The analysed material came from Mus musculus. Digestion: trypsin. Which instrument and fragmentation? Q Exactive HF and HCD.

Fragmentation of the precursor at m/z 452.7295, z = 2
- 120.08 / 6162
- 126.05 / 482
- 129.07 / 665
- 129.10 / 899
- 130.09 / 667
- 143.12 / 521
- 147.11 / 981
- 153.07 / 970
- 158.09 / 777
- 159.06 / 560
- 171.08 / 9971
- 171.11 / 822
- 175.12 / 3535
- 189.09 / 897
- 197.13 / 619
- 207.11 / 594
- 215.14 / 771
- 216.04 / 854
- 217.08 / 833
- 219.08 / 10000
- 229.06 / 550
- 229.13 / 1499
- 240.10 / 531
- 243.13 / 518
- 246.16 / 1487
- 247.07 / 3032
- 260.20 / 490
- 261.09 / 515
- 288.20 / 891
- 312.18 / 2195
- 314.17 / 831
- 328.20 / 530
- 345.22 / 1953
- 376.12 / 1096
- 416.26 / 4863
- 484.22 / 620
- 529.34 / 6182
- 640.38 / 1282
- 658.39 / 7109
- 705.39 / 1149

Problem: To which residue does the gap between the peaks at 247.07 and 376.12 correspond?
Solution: Gap of 129.05 observed, consistent with residue mass 129.04 for glutamate (E).

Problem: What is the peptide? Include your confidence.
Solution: DMELAVAR
Probability correct: 99%

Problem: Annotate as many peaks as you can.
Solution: y1 (175.12), y2 (246.16), y3 (345.22), y5 (529.34), y6 (658.39), b2 (247.07), b3 (376.12), y1-NH3 (158.09), y2-NH3 (229.13), y3-NH3 (328.20), y6-H2O (640.38), b2-H2O (229.06), a2 (219.08), int AV-CO (143.12), int AV (171.11), int EL-CO (215.14), int EL (243.13), int ME (261.09), int ELA (314.17)

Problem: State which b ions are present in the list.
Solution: b2 and b3.

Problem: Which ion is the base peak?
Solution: m/z 219.08 is a2: the first 2 residues (DM), charge 1+, minus CO.

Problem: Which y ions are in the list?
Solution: y1, y2, y3, y5 and y6.